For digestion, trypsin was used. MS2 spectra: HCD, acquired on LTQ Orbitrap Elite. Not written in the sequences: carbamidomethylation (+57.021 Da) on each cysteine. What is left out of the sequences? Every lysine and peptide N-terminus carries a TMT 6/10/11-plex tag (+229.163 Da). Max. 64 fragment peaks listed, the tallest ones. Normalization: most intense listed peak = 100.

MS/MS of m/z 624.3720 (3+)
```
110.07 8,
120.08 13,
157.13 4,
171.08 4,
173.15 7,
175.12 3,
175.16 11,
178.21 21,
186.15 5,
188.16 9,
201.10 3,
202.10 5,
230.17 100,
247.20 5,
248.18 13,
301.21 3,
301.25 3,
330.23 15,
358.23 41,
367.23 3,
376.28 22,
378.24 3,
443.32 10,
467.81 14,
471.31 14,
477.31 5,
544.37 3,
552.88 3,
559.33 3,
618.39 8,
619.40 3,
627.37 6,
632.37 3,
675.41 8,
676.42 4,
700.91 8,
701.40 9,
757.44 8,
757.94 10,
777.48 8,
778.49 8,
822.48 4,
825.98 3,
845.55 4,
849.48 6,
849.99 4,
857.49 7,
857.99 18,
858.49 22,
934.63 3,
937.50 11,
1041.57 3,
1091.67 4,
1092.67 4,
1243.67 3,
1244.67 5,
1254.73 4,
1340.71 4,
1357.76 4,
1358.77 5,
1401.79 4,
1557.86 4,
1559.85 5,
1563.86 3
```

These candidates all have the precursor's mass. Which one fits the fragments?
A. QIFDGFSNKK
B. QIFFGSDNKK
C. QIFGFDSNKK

Choice C (QIFGFDSNKK).

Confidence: 0.99
Peak labels: 376.28: y1, 467.81: y4^2, 627.37: y7^2, 700.91: y8^2, 757.44: y9^2, 358.23: b1, 471.31: b2, 618.39: b3, 675.41: b4, 822.48: b5, 937.50: b6, 330.23: a1, 443.32: a2, 120.08: imm. F, 230.17: cleaved tag, 701.40: y8^2 M+1